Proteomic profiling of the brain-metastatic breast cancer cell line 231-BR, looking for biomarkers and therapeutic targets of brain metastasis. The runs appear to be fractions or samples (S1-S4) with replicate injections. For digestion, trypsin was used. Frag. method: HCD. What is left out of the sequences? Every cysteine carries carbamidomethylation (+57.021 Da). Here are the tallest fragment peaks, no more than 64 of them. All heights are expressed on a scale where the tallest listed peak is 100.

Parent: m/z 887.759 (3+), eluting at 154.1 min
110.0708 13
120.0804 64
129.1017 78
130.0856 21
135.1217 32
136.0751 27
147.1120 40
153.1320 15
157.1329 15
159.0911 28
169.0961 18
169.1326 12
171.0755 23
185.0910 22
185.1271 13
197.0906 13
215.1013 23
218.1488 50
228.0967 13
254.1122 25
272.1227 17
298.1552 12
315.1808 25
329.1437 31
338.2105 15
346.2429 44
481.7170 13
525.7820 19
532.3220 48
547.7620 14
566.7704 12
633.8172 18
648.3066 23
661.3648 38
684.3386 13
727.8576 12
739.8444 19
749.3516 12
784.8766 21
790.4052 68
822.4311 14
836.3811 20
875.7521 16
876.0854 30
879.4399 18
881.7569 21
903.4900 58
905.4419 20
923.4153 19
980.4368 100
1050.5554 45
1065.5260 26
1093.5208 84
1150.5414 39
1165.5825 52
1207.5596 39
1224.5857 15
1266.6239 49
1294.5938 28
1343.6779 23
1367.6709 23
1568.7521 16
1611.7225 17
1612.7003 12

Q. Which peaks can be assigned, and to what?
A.
| m/z | ion |
|---|---|
| 147.1120 | y1 |
| 218.1488 | y2 |
| 346.2429 | y3 |
| 532.3220 | y4 |
| 661.3648 | y5 |
| 790.4052 | y6 |
| 903.4900 | y7 |
| 1050.5554 | y8 |
| 525.7820 | y8^2+ |
| 1165.5825 | y9 |
| 1266.6239 | y10 |
| 633.8172 | y10^2+ |
| 1367.6709 | y11 |
| 684.3386 | y11^2+ |
| 727.8576 | y12^2+ |
| 1568.7521 | y14 |
| 784.8766 | y14^2+ |
| 215.1013 | b2 |
| 272.1227 | b3 |
| 329.1437 | b4 |
| 648.3066 | b6 |
| 749.3516 | b7 |
| 836.3811 | b8 |
| 923.4153 | b9 |
| 980.4368 | b10 |
| 1093.5208 | b11 |
| 1150.5414 | b12 |
| 1207.5596 | b13 |
| 1294.5938 | b14 |
| 1611.7225 | b17 |
| 129.1017 | y1-H2O |
| 130.0856 | y1-NH3 |
| 197.0906 | b2-H2O |
| 254.1122 | b3-H2O |
| 481.7170 | b10-H2O^2+ |
| 566.7704 | b12-H2O^2+ |
| 739.8444 | b16-H2O^2+ |
| 1065.5260 | a11 |
| 881.7569 | precursor-H2O^3+ |
| 315.1808 | int(WK) |
| 120.0804 | imm(F) |
| 136.0751 | imm(Y) |
| 159.0911 | imm(W) |

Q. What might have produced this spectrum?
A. [Acetyl]-ATGGYRTSSGLGGSTTDFLEEWKAK
Confidence in the match: 99%

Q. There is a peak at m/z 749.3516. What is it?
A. Peak at m/z 749.3516, assigned b7: the first 7 residues (ATGGYRT), charge 1+.

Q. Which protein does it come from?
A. PRKC apoptosis WT1 regulator protein (PAWR, Q96IZ0), residues 2 to 26.

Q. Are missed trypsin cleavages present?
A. Missed sites: 2, after R6 and K23.

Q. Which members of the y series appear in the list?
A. y1, y2, y3, y4, y5, y6, y7, y8, y9, y10, y11, y12 and y14.